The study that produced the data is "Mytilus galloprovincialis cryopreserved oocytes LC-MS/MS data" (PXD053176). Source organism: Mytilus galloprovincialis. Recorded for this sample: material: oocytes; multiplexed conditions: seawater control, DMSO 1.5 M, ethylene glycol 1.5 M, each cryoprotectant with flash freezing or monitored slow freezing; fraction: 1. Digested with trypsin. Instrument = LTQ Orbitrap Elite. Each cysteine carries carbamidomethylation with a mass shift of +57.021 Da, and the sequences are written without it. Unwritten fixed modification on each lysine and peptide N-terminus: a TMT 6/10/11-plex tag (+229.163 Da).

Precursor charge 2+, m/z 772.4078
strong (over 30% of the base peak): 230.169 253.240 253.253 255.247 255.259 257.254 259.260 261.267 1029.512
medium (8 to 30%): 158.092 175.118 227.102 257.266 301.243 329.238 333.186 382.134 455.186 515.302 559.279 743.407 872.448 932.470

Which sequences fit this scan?
VADVEEIPESAR (confident)

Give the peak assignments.
intact tag (230.169); y9 (1029.512); y1 (175.118); a1 (301.243); b3 (515.302); y5 (559.279); y3 (333.186); b5 (743.407); b6 (872.448); y1-NH3 (158.092); b1 (329.238)

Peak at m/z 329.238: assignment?
The signal at m/z 329.238 corresponds to b1, namely the first residue (V), charge 1+.

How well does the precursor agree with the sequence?
The error is -5.3 ppm, given a calculated m/z of 772.4119.

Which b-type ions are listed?
b1, b3, b5 and b6.

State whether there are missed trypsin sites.
Zero missed sites.